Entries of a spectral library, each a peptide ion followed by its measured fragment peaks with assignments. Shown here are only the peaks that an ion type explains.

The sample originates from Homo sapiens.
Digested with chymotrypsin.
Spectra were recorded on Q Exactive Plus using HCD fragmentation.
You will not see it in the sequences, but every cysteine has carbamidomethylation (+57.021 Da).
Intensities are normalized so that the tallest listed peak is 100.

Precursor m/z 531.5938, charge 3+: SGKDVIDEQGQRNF
101.071/14 [Imm-Q]
102.055/22 [Imm-E]
120.081/51 [Imm-F]
166.086/12 [y1]
186.087/3 [int QG]
186.123/8 [int GK]
187.108/4 [int DV-CO]
201.123/6 [int ID-CO]
215.103/4 [int DV]
217.081/10 [int DE-CO]
229.118/4 [int ID]
244.129/3 [b5²⁺]
245.076/19 [int DE]
263.102/3 [y2-NH3]
273.155/6 [b3]
280.131/3 [y2]
342.187/3 [int GQR]
358.189/10 [b7²⁺]
366.678/4 [y6-NH3²⁺]
370.171/7 [b4-H2O]
373.135/3 [int DEQ]
388.182/21 [b4]
419.205/3 [y3-NH3]
422.707/5 [b8²⁺]
436.229/13 [y3]
456.232/4 [int GQRN]
459.255/8 [a5]
469.239/5 [b5-H2O]
487.250/56 [b5]
564.289/15 [y4]
572.341/6 [a6]
582.324/3 [b6-H2O]
600.335/26 [b6]
603.292/3 [y10²⁺]
604.283/9 [y5-NH3]
621.310/100 [y5]
705.833/3 [b13-NH3²⁺]
715.359/26 [b7]
732.340/22 [y6-NH3]
749.366/27 [y6]
844.397/8 [b8]
860.399/6 [y7-H2O]
878.414/7 [y7]
976.403/4 [y8-NH3]
993.438/7 [y8]
ID confidence: near certain

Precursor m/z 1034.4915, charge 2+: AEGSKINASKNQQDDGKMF
104.053/6 [Imm-M]
186.123/19 [int GK]
201.087/12 [b2]
216.135/8 [int SK]
273.156/8 [int GSK]
297.126/8 [y2]
327.131/6 [b4-H2O]
345.142/20 [b4]
425.223/11 [y3]
432.191/11 [int DGKM]
455.225/10 [b5-H2O]
473.233/18 [b5]
482.242/42 [y4]
558.327/7 [a6]
568.308/20 [b6-H2O]
586.319/45 [b6]
597.267/26 [y5]
700.362/28 [b7]
712.298/10 [y6]
736.358/10 [b14²⁺]
771.398/30 [b8]
793.876/16 [b15²⁺]
858.428/12 [b9]
862.424/10 [y15²⁺]
877.431/19 [b17-H2O²⁺]
877.919/25 [b17-NH3²⁺]
886.430/81 [b17²⁺]
925.942/10 [y17-NH3²⁺]
934.444/49 [y17²⁺]
942.948/40 [b18-H2O²⁺]
951.949/79 [b18²⁺]
986.516/13 [b10]
1025.486/55 [prec-H2O²⁺]
1025.978/100 [prec-NH3²⁺]
1082.444/18 [y9]
1210.546/10 [y10]
1228.625/8 [b12]
1297.583/24 [y11]
1356.677/9 [b13]
1368.608/15 [y12]
1471.716/22 [b14]
1482.661/35 [y13]
1569.691/7 [b15-NH3]
1586.745/36 [b15]
1595.744/21 [y14]
ID confidence: near certain

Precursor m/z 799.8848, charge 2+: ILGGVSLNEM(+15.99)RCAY
102.055/6 [Imm-E]
136.076/19 [Imm-Y]
182.081/15 [y1]
199.180/100 [a2]
214.118/30 [int GGV]
227.175/46 [b2]
228.133/20 [int LGG]
244.129/4 [int GVS]
253.118/4 [y2]
284.196/9 [b3]
301.152/7 [int GGVS]
313.222/6 [a4]
327.202/46 [int LGGV]
341.218/18 [b4]
357.175/4 [int LNE]
412.291/23 [a5]
414.234/7 [int VSLN]
440.287/8 [b5]
499.320/5 [a6]
509.307/5 [b6-H2O]
527.319/7 [b6]
569.251/9 [y4]
716.281/16 [y5]
781.327/8 [y6-CH4SO]
845.321/13 [y6]
895.372/20 [y7-CH4SO]
959.367/43 [y7]
1008.453/12 [y8-CH4SO]
1072.452/19 [y8]
1095.484/49 [y9-CH4SO]
1159.484/74 [y9]
1258.551/7 [y10]
1308.598/43 [y12-CH4SO]
1315.574/6 [y11]
1355.571/5 [y12-NH3]
1372.597/48 [y12]
ID confidence: near certain

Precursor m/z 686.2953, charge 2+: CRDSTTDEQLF
101.071/29 [Imm-Q]
102.055/33 [Imm-E]
120.081/46 [Imm-F]
133.043/6 [a1]
166.086/41 [y1]
171.076/6 [int ST-H2O]
189.086/6 [int ST]
217.081/12 [int TD]
230.113/8 [int EQ-CO]
240.097/16 [int EQ-H2O]
242.149/6 [int QL]
245.076/19 [int DE]
258.109/14 [int EQ]
279.170/32 [y2]
317.141/5 [b2]
352.147/5 [b6-H2O²⁺]
355.124/6 [int DEQ-H2O]
373.135/8 [int DEQ]
409.658/9 [b7-H2O²⁺]
418.663/28 [b7²⁺]
432.165/6 [b3]
474.179/19 [b8-H2O²⁺]
483.184/32 [b8²⁺]
519.199/6 [b4]
538.208/7 [b9-H2O²⁺]
547.214/9 [b9²⁺]
603.753/9 [b10²⁺]
620.241/20 [b5]
703.275/8 [b6-H2O]
721.293/29 [b6]
836.317/73 [b7]
965.358/50 [b8]
1065.429/23 [a9]
1075.417/5 [b9-H2O]
1076.384/6 [b9-NH3]
1093.419/100 [b9]
ID confidence: near certain

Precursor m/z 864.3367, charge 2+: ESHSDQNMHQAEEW
101.071/11 [Imm-Q]
110.071/100 [Imm-H]
159.091/17 [Imm-W]
200.103/15 [int QA]
201.086/18 [int AE]
205.097/47 [y1]
225.098/23 [int SH]
241.082/9 [int EE-H2O]
259.092/21 [int EE]
266.124/13 [int HQ]
312.117/11 [int AEE-H2O]
316.128/80 [y2-H2O]
329.143/14 [int QAE]
330.130/19 [int AEE]
334.139/26 [y2]
336.130/63 [b3-H2O]
354.140/53 [b3]
423.162/18 [b4-H2O]
441.170/28 [b4]
458.187/15 [int QAEE]
466.200/12 [int HQAE]
524.699/15 [b9-H2O²⁺]
533.704/23 [b9²⁺]
538.189/20 [b5-H2O]
556.198/25 [b5]
588.728/62 [b10-H2O²⁺]
597.732/58 [b10²⁺]
624.246/49 [b11-H2O²⁺]
633.251/56 [b11²⁺]
662.273/17 [y5]
666.251/12 [b6-H2O]
684.262/20 [b6]
688.766/61 [b12-H2O²⁺]
697.772/73 [b12²⁺]
747.789/16 [y12-NH3²⁺]
753.286/57 [b13-H2O²⁺]
756.300/36 [y12²⁺]
762.292/82 [b13²⁺]
780.288/20 [b7-H2O]
798.298/20 [b7]
799.334/42 [y6]
855.325/62 [prec-H2O²⁺]
911.330/22 [b8-H2O]
929.338/32 [b8]
1038.402/16 [a9]
1044.415/10 [y8]
1048.388/22 [b9-H2O]
1066.399/36 [b9]
1155.454/13 [y9-NH3]
1172.475/11 [y9]
1176.445/13 [b10-H2O]
1194.458/22 [b10]
1265.493/13 [b11]
1287.504/18 [y10]
1374.532/36 [y11]
1394.535/14 [b12]
ID confidence: near certain

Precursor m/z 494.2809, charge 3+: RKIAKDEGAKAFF
102.055/3 [Imm-E]
112.087/3 [Imm-R-NH3]
120.081/100 [Imm-F]
166.086/50 [y1]
191.118/13 [int AF-CO]
200.139/9 [int AK]
217.082/5 [int DE-CO]
219.113/7 [int AF]
245.077/4 [int DE]
257.161/3 [int GAK]
268.178/2 [b2-NH3]
285.203/3 [b2]
299.213/37 [b5²⁺]
302.099/3 [int DEG]
313.154/21 [y2]
328.198/7 [int GAKA]
347.721/20 [b6-H2O²⁺]
356.727/19 [b6²⁺]
370.292/5 [a3]
373.134/3 [int DEGA]
386.203/3 [int EGAK]
398.288/6 [b3]
412.243/4 [b7-H2O²⁺]
421.250/13 [b7²⁺]
441.329/12 [a4]
449.758/3 [b8²⁺]
469.324/25 [b4]
485.276/16 [b9²⁺]
488.278/7 [prec-H2O³⁺]
488.610/8 [prec-NH3³⁺]
506.760/2 [y9²⁺]
512.286/5 [y4]
540.320/3 [b10-H2O²⁺]
540.813/3 [b10-NH3²⁺]
549.324/29 [b10²⁺]
575.837/35 [b11-H2O²⁺]
584.843/34 [b11²⁺]
597.420/15 [b5]
640.346/13 [y6]
649.373/3 [b12-H2O²⁺]
649.869/4 [b12-NH3²⁺]
658.378/23 [b12²⁺]
712.445/6 [b6]
751.376/4 [y7-H2O]
769.389/6 [y7]
841.488/3 [b7]
884.415/8 [y8]
941.550/3 [a9]
969.548/6 [b9]
ID confidence: near certain